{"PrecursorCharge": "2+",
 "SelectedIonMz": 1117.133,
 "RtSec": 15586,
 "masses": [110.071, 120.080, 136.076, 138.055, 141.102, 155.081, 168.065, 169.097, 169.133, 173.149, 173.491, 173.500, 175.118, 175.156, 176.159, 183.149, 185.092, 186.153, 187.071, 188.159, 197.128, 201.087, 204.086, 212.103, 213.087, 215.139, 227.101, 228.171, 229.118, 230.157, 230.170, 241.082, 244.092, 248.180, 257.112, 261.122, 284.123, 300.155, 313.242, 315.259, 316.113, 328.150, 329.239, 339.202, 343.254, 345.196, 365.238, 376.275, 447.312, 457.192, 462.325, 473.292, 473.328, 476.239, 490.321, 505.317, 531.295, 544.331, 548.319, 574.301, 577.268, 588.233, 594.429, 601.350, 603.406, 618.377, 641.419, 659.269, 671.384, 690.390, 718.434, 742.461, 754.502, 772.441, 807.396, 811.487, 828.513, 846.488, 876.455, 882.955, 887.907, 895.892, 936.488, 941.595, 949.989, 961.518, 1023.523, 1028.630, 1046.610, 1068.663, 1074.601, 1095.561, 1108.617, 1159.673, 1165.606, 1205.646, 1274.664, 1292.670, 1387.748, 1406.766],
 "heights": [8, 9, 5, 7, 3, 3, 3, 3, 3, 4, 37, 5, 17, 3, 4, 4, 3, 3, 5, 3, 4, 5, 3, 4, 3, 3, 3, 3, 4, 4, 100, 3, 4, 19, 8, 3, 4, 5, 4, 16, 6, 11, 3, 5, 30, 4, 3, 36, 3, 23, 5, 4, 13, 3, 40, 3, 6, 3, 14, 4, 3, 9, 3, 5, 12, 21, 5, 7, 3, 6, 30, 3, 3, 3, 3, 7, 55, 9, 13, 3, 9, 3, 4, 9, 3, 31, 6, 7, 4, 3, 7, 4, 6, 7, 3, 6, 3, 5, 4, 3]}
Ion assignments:
y1 +K(tmt) 376.275
y3 +QN 618.377
y5 +PI 828.513
y6 +L 941.595
y7 +S 1028.630
y8 +M 1159.673
b1 +(tmt)-L 343.254
b2 +F 490.321
b3 +L 603.406
b4 +D 718.434
b5 +Q 846.488
b6 +D 961.518
b7 +L 1074.601
b8 +M 1205.646
b9 +S 1292.670
y2-NH3 473.292
y3-NH3 601.350
y5-NH3 811.487
b9-H2O 1274.664
b10-H2O 1387.748
a1 315.259
a2 462.325
a7 1046.610
parent-NH3^2 1108.617
int. LD 229.118
int. DQ 244.092
int. PIQ 339.202
Imm-F 120.080
tag ion 230.170
Sequence: (tmt)-LFLDQDLMSLPIQNK(tmt)
How sure: 0.99
Mods: a TMT 6/10/11-plex tag on the N-terminus and a TMT 6/10/11-plex tag on K15
Chemical formula: C96[13C]8H171N21[15N]2O28S
Theoretical neutral mass: 2232.2594 Da
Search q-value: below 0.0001
Protein match: Ferrochelatase (FECH, D0G7F9)
Position in protein: 90-104
Organism: Sus scrofa
Measured neutral mass: 2232.251 Da

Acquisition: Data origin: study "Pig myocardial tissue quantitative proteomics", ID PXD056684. Sample from Sus scrofa domesticus. Myocardial proteins were digested with trypsin on 30K filters and labelled with TMT10plex. Peptides were separated on a 50 cm C18 nano-column with a 300 min gradient and analysed on an Orbitrap Fusion by DDA with HCD fragmentation. The sample: strain: Large White; material: myocardial tissue. Digestion protease: trypsin. Recorded with HCD fragmentation (instrument: Orbitrap Fusion).